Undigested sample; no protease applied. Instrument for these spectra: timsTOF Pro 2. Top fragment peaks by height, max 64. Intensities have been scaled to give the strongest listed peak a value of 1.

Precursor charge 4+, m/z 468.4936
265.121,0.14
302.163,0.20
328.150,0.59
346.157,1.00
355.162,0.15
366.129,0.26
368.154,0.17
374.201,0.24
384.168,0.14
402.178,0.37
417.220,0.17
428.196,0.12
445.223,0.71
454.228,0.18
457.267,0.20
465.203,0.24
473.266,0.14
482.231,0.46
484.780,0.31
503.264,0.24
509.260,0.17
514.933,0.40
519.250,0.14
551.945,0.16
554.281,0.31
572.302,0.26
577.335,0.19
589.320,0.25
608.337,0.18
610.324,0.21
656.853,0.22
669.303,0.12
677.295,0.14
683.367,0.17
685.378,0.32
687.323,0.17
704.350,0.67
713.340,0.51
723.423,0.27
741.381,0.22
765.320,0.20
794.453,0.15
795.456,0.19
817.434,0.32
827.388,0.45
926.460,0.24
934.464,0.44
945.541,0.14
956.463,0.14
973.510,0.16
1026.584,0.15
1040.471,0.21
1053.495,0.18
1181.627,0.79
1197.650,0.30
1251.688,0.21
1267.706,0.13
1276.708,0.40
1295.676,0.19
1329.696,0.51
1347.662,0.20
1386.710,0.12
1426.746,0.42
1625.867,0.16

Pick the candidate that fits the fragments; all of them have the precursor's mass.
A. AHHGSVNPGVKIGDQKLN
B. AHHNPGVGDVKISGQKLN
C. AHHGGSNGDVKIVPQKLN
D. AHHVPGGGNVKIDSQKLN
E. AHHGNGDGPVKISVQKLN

Choice D (AHHVPGGGNVKIDSQKLN).

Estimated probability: 99%
Peak annotations:
589.320,y5
704.350,y6
817.434,y7
945.541,y8
473.266,y8++
608.337,y11++
1329.696,y13
1426.746,y14
509.260,y15+++
346.157,b3
445.223,b4
713.340,b8
827.388,b9
926.460,b10
1625.867,b16
572.302,y5-NH3
687.323,y6-NH3
1026.584,y9-H2O
1197.650,y11-H2O
656.853,y13-NH3++
328.150,b3-H2O
519.250,b11-NH3++
457.267,internal SQKL
482.231,internal PGGGNV